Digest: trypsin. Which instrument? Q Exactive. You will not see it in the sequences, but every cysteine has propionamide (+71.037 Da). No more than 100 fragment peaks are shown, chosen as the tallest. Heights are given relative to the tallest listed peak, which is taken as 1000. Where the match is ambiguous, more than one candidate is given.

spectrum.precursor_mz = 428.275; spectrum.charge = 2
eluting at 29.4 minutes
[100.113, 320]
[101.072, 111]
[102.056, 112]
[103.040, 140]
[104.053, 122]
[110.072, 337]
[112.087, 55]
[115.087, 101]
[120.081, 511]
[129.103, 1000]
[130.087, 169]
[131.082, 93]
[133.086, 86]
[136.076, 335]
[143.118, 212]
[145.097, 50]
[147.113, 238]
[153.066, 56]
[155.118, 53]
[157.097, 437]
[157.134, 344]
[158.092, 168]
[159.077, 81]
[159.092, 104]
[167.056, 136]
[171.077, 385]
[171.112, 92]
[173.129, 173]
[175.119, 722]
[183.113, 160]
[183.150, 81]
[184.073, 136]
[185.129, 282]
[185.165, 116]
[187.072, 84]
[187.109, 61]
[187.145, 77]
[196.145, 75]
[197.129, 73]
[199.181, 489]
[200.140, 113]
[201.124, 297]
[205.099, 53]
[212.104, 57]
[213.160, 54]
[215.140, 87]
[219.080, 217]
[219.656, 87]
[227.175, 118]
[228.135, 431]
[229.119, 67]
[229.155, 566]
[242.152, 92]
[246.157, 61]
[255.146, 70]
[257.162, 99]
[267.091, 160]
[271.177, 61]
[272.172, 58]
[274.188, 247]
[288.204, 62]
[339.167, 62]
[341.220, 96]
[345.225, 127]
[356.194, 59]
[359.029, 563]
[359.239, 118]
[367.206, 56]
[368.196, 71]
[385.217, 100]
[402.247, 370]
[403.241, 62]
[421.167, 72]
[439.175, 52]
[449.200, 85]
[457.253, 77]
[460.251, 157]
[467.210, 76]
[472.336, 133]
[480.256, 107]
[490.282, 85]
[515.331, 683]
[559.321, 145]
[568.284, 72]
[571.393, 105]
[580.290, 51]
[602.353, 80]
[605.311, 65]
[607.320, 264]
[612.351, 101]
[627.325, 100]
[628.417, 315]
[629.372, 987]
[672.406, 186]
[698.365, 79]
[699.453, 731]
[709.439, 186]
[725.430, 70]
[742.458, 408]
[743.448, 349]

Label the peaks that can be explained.
y1	175.119
y2	274.188
y3	345.225
y4	402.247
y5	515.331
y6	629.372
y7	742.458
b2	227.175
b3	341.220
y1-NH3	158.092
y2-NH3	257.162
y4-NH3	385.217
y6-NH3	612.351
y7-NH3	725.430
a2	199.181
int GAV	228.135
int LGA	242.152
int NLGA	356.194
imm. R-NH3	112.087

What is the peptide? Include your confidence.
ILNLGAVR (confident)